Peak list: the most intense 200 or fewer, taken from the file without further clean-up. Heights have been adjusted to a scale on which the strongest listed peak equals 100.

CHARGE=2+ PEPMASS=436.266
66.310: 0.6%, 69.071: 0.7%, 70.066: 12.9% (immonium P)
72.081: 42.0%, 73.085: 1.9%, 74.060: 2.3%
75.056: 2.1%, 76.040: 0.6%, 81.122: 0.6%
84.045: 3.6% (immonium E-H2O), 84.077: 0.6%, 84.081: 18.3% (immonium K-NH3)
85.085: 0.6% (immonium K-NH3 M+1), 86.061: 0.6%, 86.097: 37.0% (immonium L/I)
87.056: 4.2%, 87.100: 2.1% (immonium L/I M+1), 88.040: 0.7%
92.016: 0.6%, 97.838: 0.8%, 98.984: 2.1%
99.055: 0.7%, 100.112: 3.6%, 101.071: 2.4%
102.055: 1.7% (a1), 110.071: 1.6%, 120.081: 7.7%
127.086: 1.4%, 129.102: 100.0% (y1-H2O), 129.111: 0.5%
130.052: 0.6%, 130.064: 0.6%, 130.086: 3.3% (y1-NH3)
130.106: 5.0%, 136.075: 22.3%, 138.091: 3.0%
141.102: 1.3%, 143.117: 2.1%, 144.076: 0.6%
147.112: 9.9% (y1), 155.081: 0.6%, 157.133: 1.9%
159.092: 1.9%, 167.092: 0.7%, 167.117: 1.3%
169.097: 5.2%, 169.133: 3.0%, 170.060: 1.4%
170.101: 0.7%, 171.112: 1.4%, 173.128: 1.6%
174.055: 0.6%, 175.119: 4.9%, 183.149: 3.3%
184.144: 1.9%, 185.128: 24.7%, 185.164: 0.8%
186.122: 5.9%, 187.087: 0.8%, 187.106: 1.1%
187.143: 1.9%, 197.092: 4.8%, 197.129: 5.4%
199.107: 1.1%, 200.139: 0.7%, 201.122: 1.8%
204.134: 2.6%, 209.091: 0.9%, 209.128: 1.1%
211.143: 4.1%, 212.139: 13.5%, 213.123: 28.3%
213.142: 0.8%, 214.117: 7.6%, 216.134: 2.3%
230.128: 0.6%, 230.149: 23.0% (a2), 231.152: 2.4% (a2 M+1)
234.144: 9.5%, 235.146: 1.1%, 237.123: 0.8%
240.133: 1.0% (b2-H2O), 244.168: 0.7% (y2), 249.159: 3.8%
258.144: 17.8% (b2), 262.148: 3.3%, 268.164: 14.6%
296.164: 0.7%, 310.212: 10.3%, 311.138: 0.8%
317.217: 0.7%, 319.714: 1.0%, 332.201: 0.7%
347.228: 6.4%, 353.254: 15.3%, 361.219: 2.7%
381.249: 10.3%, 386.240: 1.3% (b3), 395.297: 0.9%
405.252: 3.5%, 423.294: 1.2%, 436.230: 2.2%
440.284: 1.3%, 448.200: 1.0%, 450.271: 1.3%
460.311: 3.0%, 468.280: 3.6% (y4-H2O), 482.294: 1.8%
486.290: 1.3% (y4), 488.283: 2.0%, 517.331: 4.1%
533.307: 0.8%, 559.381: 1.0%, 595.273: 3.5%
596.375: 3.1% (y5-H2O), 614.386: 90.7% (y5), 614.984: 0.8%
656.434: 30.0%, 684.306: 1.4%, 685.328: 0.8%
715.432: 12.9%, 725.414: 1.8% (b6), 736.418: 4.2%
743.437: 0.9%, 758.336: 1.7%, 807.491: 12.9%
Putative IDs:
1. EKKELPK, probability 60%
Neutral mass: 870.517 Da

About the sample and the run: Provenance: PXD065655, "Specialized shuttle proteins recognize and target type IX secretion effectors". The analysed material came from Flavobacterium johnsoniae. Recorded for this sample: strain: CJ1827 (streptomycin-resistant derivative of ATCC 17061); material: cell lysate; medium: Casitone Yeast Extract (CYE); extract: anti-GFP co-immunoprecipitation after DSSO cross-linking. Digest: trypsin. Instrument = Q Exactive Plus. Fragment peaks have been charge-reduced to 1+ wherever their charge could be determined.